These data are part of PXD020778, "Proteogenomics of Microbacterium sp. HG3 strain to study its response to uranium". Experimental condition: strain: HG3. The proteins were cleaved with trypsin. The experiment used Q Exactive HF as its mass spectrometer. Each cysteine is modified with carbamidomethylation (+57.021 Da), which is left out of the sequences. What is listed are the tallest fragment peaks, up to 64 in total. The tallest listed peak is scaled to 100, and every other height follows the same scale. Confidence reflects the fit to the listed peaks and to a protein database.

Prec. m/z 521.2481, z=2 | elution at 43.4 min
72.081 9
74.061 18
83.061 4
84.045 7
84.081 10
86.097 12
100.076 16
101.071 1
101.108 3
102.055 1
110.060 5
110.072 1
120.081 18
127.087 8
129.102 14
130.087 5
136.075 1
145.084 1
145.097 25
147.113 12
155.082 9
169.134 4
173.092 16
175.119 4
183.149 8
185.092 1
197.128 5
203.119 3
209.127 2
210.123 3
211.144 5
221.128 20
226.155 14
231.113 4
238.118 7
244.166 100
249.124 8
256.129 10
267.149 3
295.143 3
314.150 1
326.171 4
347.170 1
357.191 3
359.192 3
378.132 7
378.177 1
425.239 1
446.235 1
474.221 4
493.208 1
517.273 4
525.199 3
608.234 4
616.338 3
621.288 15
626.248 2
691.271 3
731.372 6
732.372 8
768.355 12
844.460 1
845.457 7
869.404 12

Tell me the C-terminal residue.
Lysine, symbol K.

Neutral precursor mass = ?
That works out to 1040.482 Da: (m/z − 1.00728) × 2.

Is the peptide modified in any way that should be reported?
No, there is none to report.

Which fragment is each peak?
- imm(T), 74.061
- imm(K-NH3), 84.081
- imm(K), 101.108
- imm(F), 120.081
- y1-H2O+, 129.102
- y1-NH3+, 130.087
- a2+, 145.097
- y1+, 147.113
- b2-H2O+, 155.082
- b2+, 173.092
- TF-CO internal, 221.128
- y2-H2O+, 226.155
- TF-H2O internal, 231.113
- y2+, 244.166
- TF internal, 249.124
- b3-H2O+, 256.129
- FF-CO internal, 267.149
- FF internal, 295.143
- y3+, 359.192
- FDD internal, 378.132
- y4+, 474.221
- FFDD internal, 525.199
- y5+, 621.288
- y6+, 768.355
- y7+, 869.404

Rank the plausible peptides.
ATTFFDDPK
Match confidence: 0.99
Close rivals: none found
Further peaks fit a co-eluting peptide: VPLDVAVGDR [z=2] - y1+ 175.119, b2+ 197.128, y3+ 347.170, b4+ 425.239, y4+ 446.235, y5+ 517.273, y6+ 616.338, y7+ 731.372